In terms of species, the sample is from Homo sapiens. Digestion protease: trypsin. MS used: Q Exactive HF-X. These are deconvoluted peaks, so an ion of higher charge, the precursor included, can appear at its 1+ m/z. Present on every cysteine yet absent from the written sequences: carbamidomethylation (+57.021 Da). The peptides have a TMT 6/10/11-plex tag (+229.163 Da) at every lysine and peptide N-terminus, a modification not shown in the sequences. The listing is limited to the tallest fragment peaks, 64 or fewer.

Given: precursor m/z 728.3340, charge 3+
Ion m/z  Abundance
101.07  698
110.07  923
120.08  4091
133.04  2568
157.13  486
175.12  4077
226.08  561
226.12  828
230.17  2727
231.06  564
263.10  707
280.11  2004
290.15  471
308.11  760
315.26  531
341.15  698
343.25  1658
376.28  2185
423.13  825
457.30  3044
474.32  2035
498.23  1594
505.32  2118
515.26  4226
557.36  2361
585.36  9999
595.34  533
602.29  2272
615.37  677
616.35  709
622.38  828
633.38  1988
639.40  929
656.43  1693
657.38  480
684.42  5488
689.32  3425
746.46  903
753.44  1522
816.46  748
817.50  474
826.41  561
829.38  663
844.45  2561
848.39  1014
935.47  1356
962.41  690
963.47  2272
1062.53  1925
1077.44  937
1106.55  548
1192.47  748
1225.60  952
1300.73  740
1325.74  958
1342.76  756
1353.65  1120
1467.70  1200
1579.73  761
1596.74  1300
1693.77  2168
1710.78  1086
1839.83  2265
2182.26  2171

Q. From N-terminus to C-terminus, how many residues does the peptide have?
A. Its length is 17 residues.

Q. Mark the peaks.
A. 175.12 [y1+ +R], 290.15 [y2+ +D], 515.26 [y4+ +PQ], 602.29 [y5+ +S], 689.32 [y6+ +S], 962.41 [y9+ +DGT], 1077.44 [y10+ +D], 1192.47 [y11+ +D], 343.25 [b1+ +L], 457.30 [b2+ +N], 585.36 [b3+ +Q], 684.42 [b4+ +V], 844.45 [b5+ +C], 1106.55 [b7+ +FD], 498.23 [y4-NH3+], 829.38 [y8-H2O+], 315.26 [a1+], 557.36 [a3+], 656.43 [a4+], 816.46 [a5+], 226.12 [int PQ], 231.06 [int DD], 263.10 [int FD], 280.11 [int CF-CO], 308.11 [int CF], 341.15 [int PQD], 423.13 [int CFD], 101.07 [immonium Q], 120.08 [immonium F], 133.04 [immonium C(cam)], 230.17 [whole tag]

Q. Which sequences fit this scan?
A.
#1 LNQVCFDDDGTSSPQDR - 0.99

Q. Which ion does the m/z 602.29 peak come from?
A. m/z 602.29 represents y5+, namely the last 5 residues (SPQDR), charge 1+.

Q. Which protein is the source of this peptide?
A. Nuclear pore complex protein Nup93 (NUP93, Q8N1F7), residues 418 to 434.